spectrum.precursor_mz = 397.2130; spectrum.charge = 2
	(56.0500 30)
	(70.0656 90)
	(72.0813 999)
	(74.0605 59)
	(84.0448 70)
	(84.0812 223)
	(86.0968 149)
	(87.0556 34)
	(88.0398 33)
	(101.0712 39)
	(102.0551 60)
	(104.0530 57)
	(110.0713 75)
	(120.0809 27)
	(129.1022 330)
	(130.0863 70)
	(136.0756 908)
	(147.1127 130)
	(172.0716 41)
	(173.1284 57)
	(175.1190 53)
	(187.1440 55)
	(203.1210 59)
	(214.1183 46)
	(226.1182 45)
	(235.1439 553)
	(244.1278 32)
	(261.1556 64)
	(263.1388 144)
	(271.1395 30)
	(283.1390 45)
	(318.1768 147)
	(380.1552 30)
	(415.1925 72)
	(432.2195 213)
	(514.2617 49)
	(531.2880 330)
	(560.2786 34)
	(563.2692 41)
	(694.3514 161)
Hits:
  VYVNGNK [99%]
PTMs: none
Precursor error: -2.0 ppm
Matched intensity: 81%
Cleavages seen: 6 of 6
Stretches of unproven order: none
Labelled peaks:
- y1, 147.1127
- y2, 261.1556
- y3, 318.1768
- y4, 432.2195
- y5, 531.2880
- y6, 694.3514
- b2, 263.1388
- y1-H2O, 129.1022
- y1-NH3, 130.0863
- y2-NH3, 244.1278
- y4-NH3, 415.1925
- y5-NH3, 514.2617
- a2, 235.1439
- internal NG, 172.0716
- internal VN, 214.1183
- internal VNG, 271.1395
- imm V, 72.0813
- imm K-NH3, 84.0812
- imm N, 87.0556
- imm Y, 136.0756

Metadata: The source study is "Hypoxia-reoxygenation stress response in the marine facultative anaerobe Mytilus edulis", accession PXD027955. The specimen is from Mytilus edulis. Sample conditions: material: digestive gland mitochondria; extract: phosphoprotein enrichment; treatment: hypoxia-reoxygenation (10 min anoxia, 15 min reoxygenation). Proteins were digested with trypsin. The instrument in this experiment was Q Exactive.